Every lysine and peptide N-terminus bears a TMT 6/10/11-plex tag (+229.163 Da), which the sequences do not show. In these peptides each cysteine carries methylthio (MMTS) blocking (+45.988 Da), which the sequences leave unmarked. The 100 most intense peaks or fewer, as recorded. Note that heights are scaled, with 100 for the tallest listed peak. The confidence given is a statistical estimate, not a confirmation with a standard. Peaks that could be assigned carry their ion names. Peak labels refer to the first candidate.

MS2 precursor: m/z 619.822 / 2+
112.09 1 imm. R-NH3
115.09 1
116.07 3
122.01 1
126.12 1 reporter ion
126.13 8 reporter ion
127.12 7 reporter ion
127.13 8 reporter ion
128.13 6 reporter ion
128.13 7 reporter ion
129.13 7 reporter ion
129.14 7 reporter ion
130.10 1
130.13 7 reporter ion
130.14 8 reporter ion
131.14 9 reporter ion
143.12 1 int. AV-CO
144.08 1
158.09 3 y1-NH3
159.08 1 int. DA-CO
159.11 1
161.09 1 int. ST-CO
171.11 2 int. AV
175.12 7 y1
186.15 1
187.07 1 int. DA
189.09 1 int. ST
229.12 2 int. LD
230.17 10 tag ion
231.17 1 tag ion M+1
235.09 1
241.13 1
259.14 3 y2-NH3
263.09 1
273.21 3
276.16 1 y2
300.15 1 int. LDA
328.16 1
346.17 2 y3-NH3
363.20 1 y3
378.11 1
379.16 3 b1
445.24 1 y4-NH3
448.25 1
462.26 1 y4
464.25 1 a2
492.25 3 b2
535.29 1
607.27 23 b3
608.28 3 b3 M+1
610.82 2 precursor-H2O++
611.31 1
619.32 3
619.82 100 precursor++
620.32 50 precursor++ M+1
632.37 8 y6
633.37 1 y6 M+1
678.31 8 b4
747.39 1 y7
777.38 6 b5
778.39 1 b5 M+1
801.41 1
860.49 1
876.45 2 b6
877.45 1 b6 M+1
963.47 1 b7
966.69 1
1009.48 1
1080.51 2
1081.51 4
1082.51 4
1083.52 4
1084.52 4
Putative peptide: CLDAVVSTR
ID confidence: 0.99
Calculated monoisotopic mass: 1237.6362 Da
Matched intensity: 89%
Bonds covered: 8 of 8
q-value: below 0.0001

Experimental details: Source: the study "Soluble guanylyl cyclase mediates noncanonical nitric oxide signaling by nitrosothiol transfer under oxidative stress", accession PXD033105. Species in the dataset: Mus musculus and Rattus norvegicus. enzyme=trypsin. The instrument was Q Exactive HF.